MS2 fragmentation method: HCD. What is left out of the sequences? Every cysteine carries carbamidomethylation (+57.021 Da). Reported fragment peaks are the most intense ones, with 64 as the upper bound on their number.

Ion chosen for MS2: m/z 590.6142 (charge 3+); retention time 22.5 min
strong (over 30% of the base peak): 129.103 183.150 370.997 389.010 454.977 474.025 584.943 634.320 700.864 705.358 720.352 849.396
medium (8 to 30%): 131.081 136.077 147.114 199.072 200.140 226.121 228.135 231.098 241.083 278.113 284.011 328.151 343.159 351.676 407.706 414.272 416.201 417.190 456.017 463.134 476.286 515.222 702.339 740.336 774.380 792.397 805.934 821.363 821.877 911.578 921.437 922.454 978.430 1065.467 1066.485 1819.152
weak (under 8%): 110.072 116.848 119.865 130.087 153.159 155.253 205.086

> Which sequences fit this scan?
#1 KYNLDASEEEDSNKK 99%

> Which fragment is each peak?
129.103 y(1)-H2O | 130.087 y(1)-NH3 | 136.077 imm(Y) | 147.114 y(1) | 343.159 int NLD | 351.676 y(6)-H2O++ | 416.201 y(7)-H2O++ | 476.286 y(4) | 584.943 parent-NH3+++ | 634.320 b(5) | 702.339 y(6)-H2O | 705.358 b(6) | 720.352 y(6) | 774.380 b(7)-H2O | 792.397 b(7) | 821.363 y(14)++ | 849.396 y(7) | 921.437 b(8) | 978.430 y(8) | 1065.467 y(9)

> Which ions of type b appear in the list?
b5, b6, b7 and b8.

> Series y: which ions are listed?
y1, y4, y6, y7, y8, y9 and y14.